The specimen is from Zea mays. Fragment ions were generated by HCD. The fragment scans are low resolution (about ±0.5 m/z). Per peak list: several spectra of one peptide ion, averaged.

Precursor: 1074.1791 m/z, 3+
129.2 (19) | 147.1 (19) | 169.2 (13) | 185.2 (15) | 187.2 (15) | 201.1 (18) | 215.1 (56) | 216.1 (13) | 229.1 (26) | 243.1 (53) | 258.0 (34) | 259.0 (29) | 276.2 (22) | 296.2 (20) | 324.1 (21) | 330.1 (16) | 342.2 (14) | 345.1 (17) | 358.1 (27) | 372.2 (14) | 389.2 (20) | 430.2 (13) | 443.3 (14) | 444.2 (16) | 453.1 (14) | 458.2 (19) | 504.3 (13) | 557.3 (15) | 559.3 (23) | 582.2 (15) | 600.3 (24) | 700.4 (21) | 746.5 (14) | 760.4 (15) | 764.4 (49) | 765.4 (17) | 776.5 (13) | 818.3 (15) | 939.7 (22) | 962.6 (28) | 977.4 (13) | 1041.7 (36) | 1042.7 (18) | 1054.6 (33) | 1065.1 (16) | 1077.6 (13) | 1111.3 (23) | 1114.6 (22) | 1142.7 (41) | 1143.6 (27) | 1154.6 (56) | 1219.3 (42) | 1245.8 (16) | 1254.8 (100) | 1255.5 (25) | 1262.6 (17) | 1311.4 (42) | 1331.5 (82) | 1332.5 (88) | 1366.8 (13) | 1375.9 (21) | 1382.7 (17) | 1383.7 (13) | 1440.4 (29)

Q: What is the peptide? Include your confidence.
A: ELVEEIAESLTENEDKEGQDGSSTAGLLEK
Match probability: 99%

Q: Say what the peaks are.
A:
- y(1)-18, 129.2
- y(1), 147.1
- a(2), 215.1
- b(2), 243.1
- y(2), 276.2
- b(3)-18, 324.1
- b(3), 342.2
- y(3)-17, 372.2
- y(3), 389.2
- a(4), 443.3
- b(4)-18 or y(9)^2+, 453.1
- b(10)^2+, 557.3
- y(5), 559.3
- b(5)-18, 582.2
- b(5), 600.3
- y(15)^2+, 760.4
- y(8) or y(16)^2+, 818.3
- y(18)^2+, 939.7
- y(10), 962.6
- y(20)^2+, 1054.6
- y(11), 1077.6
- y(21)^2+, 1111.3
- y(22)^2+, 1154.6
- y(23)^2+, 1219.3
- b(23)^2+ or y(24)-18^2+, 1245.8
- y(24)^2+, 1254.8
- y(13), 1262.6
- y(25)^2+, 1311.4
- b(25)^2+, 1331.5
- y(26)^2+, 1375.9
- y(27)^2+, 1440.4

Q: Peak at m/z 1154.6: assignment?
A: Peak m/z 1154.6 -> y(22)^2+: the last 22 residues (SLTENEDKEGQDGSSTAGLLEK), charge 2+.

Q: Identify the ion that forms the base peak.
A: The peak at m/z 1254.8 belongs to y(24)^2+, i.e. the last 24 residues (AESLTENEDKEGQDGSSTAGLLEK), charge 2+.

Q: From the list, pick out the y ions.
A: y1, y2, y3, y5, y10, y11, y13, y15, y18, y20, y21, y22, y23, y24, y25, y26 and y27.